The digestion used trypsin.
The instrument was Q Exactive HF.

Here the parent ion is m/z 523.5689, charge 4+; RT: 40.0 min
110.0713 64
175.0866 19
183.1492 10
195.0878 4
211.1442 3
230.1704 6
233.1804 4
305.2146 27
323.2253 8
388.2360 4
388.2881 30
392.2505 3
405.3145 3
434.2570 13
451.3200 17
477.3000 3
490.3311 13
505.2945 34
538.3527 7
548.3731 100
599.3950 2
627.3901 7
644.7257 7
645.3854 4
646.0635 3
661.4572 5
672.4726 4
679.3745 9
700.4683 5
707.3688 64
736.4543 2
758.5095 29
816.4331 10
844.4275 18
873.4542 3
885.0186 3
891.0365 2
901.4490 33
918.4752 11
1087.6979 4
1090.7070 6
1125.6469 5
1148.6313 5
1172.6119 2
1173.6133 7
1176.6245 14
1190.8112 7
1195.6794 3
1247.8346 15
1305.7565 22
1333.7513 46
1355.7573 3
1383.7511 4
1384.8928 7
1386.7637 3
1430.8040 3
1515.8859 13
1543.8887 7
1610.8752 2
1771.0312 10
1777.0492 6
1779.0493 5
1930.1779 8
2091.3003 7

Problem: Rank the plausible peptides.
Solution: [TMTpro]-EAW[Oxidation]HGK[TMTpro]PLPK[TMTpro] (probable, 90%)

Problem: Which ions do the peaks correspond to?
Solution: H immonium = 110.0713, int. PL-CO = 183.1492, int. HG = 195.0878, int. PL = 211.1442, tag ion = 305.2146, b1 = 434.2570, y1 = 451.3200, a2 = 477.3000, int. GK[TMTpro] = 490.3311, b2 = 505.2945, y2 = 548.3731, int. HGK[TMTpro] = 627.3901, y3 = 661.4572, a3 = 679.3745, int. GK[TMTpro]PL = 700.4683, b3 = 707.3688, y4 = 758.5095, a4 = 816.4331, b4 = 844.4275, a5 = 873.4542, b5 = 901.4490, y5 = 1190.8112, y6 = 1247.8346, a6 = 1305.7565, b6 = 1333.7513, y7 = 1384.8928, b7 = 1430.8040, a8 = 1515.8859, b8 = 1543.8887

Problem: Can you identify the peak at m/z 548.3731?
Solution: The m/z 548.3731 peak is y2, meaning the last 2 residues (PK), charge 1+.